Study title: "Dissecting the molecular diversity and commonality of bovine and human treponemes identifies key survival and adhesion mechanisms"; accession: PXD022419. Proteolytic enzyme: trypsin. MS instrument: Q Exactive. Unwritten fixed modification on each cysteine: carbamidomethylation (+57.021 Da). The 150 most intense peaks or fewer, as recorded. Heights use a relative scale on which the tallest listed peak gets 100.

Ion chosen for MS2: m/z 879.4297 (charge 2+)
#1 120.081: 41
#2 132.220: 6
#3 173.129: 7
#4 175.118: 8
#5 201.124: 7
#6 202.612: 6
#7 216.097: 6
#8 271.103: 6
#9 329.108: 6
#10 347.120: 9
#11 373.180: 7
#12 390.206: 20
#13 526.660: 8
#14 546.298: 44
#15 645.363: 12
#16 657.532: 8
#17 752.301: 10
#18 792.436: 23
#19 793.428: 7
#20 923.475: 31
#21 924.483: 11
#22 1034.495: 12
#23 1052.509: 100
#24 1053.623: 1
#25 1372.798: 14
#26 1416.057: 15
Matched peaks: 175.12 is y(1) +R, 390.21 is y(4) +GAS, 546.30 is y(6) +GV, 645.36 is y(7) +V, 792.44 is y(8) +F, 923.48 is y(9) +M, 1052.51 is y(10) +E, 201.12 is b(2) +IS, 373.18 is y(4)-NH3, 1034.50 is y(10)-H2O, 173.13 is a(2), 216.10 is internal-GAS, 347.12 is internal-SGSD, 120.08 is F immonium, 924.48 is y(9) isotope
Possible identities:
#1 ISGSDFVEMFVGVGASR, very strong, 99%
Monoisotopic mass: 1756.8454 Da; Error: -0.3 ppm; Bonds covered: 8 of 16; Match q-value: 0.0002; Neutral mass: 1756.845 Da